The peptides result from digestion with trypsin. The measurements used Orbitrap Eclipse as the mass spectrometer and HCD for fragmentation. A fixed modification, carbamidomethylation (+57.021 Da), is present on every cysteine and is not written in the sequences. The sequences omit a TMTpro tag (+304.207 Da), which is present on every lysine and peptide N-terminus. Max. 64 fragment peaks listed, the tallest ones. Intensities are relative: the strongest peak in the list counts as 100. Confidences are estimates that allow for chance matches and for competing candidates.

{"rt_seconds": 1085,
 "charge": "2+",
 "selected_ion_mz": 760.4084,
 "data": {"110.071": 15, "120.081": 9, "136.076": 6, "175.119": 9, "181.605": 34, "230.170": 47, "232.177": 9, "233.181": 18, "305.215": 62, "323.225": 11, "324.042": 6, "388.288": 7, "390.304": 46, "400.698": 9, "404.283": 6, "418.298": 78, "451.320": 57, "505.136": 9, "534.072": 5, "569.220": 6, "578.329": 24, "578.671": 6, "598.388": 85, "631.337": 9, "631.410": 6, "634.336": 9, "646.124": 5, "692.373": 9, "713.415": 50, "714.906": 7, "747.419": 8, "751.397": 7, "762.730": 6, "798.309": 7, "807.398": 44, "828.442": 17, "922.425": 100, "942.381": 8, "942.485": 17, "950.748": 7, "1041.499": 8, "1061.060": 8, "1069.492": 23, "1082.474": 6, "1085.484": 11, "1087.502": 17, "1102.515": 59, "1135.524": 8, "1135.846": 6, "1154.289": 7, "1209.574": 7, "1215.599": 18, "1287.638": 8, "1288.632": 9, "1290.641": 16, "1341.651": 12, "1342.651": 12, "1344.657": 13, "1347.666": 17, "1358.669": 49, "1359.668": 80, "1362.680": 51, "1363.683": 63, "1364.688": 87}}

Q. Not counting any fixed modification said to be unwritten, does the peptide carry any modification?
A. No, none.

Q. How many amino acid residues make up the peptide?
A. 7 amino acid residues.

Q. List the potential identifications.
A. ICNDDFK, near certain

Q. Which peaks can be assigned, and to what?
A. 451.320 is y1; 598.388 is y2; 713.415 is y3; 828.442 is y4; 942.485 is y5; 1102.515 is y6; 418.298 is b1; 578.329 is b2; 692.373 is b3; 807.398 is b4; 922.425 is b5; 1069.492 is b6; 1085.484 is y6-NH3; 390.304 is a1; 1041.499 is a6; 751.397 is parent-H2O^2+; 505.136 is internal CNDD; 120.081 is imm. F; 305.215 is intact tag

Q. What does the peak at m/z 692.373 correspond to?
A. The peak at m/z 692.373 belongs to b3, i.e. the first 3 residues (ICN), charge 1+.

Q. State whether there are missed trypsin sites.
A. No missed sites.

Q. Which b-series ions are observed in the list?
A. b1, b2, b3, b4, b5 and b6.

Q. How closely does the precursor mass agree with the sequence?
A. Against the calculated m/z of 760.4072, the error is +1.6 ppm.